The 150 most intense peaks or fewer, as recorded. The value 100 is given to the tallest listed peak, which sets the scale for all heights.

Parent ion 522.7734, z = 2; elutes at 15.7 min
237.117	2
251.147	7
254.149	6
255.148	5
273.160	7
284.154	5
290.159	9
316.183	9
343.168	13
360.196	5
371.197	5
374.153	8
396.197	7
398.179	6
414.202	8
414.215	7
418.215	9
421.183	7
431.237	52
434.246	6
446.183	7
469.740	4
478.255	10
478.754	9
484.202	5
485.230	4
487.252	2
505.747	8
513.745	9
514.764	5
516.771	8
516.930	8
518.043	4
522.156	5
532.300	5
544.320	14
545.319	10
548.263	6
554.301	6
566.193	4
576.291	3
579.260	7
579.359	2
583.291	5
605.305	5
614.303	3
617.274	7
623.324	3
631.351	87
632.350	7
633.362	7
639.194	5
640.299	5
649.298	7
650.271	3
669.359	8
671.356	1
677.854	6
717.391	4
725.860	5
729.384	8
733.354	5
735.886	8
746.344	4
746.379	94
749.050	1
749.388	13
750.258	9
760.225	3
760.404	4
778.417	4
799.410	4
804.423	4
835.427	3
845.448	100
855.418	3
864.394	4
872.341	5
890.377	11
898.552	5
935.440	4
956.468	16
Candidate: AQVDSIAQGR (99%)
Modified residues: none
Elemental formula: C42H73N15O16
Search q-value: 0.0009
Identified fragments: 360.196 y3 | 431.237 y4 | 544.320 y5 | 631.351 y6 | 316.183 y6^2+ | 746.379 y7 | 845.448 y8 | 487.252 y9^2+ | 414.202 b4 | 614.303 b6 | 343.168 y3-NH3 | 414.215 y4-NH3 | 956.468 y9-NH3 | 478.255 y9-H2O^2+ | 484.202 b5-NH3 | 478.754 y9-H2O^2+ M+1 | 545.319 y5 M+1 | 632.350 y6 M+1

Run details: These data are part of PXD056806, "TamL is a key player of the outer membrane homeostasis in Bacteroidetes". Sample origin: Flavobacterium johnsoniae. Sample details: medium: CYE medium. The peptides result from digestion with trypsin. Mass spectrometer used: timsTOF Pro.